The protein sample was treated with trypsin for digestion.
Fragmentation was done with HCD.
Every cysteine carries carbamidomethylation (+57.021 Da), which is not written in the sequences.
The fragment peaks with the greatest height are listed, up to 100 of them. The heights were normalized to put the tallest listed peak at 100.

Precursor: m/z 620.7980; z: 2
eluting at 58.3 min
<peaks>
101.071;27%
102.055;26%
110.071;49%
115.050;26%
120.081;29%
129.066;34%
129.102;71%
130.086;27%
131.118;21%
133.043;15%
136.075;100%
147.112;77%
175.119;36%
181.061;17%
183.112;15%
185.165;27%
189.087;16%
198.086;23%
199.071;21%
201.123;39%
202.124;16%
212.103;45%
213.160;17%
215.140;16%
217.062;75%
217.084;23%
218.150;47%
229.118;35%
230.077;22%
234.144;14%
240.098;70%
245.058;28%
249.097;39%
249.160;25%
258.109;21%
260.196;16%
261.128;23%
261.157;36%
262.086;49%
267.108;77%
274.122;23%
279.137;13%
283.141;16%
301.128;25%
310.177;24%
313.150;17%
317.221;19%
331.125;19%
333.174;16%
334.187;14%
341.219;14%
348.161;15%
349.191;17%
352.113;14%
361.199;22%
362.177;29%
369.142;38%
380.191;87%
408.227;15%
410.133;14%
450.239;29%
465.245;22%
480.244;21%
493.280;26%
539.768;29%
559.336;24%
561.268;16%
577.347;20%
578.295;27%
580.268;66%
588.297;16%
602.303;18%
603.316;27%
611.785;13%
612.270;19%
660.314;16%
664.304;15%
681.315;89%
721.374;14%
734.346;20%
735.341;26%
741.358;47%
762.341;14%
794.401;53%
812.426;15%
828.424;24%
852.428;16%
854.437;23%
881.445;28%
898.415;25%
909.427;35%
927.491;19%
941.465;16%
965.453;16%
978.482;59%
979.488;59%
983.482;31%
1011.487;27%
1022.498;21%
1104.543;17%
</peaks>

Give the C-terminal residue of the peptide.
Lysine, symbol K.

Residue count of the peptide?
The peptide is 10 residues long.

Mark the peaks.
136.075: Y immonium, 147.112: y1, 129.102: y1-H2O, 240.098: b2-H2O, 741.358: y6, 218.150: y2, 201.123: y2-NH3, 369.142: b3-H2O, 983.482: y8, 450.239: y4, 362.177: y6-H2O²⁺, 578.295: y5, 130.086: y1-NH3, 101.071: Q immonium, 102.055: a1, 854.437: y7, 258.109: b2, 349.191: y3, 561.268: y5-NH3, 611.785: precursor-H2O²⁺

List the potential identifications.
EQELYQTMAK
Reliability: confident, 99%
Runners-up: none

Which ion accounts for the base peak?
The annotation at m/z 136.075 is Y immonium, which stands for the immonium ion of tyrosine.